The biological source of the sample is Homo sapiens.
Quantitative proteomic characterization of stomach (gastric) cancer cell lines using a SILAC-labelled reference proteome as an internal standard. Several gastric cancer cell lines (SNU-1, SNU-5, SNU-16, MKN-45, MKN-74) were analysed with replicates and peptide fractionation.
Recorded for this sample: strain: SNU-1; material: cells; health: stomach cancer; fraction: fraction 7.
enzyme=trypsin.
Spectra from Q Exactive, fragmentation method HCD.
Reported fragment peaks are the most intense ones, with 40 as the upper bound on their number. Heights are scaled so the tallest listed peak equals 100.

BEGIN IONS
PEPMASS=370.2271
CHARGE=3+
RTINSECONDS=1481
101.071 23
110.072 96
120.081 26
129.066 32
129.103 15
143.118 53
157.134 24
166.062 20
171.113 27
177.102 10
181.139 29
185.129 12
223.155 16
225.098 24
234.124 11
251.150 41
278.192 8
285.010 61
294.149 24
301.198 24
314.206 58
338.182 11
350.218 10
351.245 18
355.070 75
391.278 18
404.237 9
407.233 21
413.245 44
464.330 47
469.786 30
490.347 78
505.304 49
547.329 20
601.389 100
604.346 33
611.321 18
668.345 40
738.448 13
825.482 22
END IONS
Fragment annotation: 110.07 (Imm-H), 143.12 (a2), 157.13 (AL-CO internal), 171.11 (b2), 181.14 (y1), 185.13 (AL internal), 223.16 (HL-CO internal), 225.10 (SH internal), 251.15 (HL internal), 301.20 (y5++), 338.18 (LSH internal), 350.22 (HLV internal), 351.25 (y3), 404.24 (y7-H2O++), 413.25 (y7++), 464.33 (y4), 469.79 (y8++), 505.30 (y9++), 601.39 (y5), 738.45 (y6), 825.48 (y7)
Hits:
1) VALSHHLVAR(+6) - 0.99
Modified residues: a heavy SILAC label on R10 | Calculated monoisotopic mass: 1107.6608 Da | Error: -1.2 ppm | Explained intensity: 54% | Bonds covered: 8 of 9 | Protein match: Clustered mitochondria protein homolog (CLUH, O75153) | Order taken from the database: V8-A9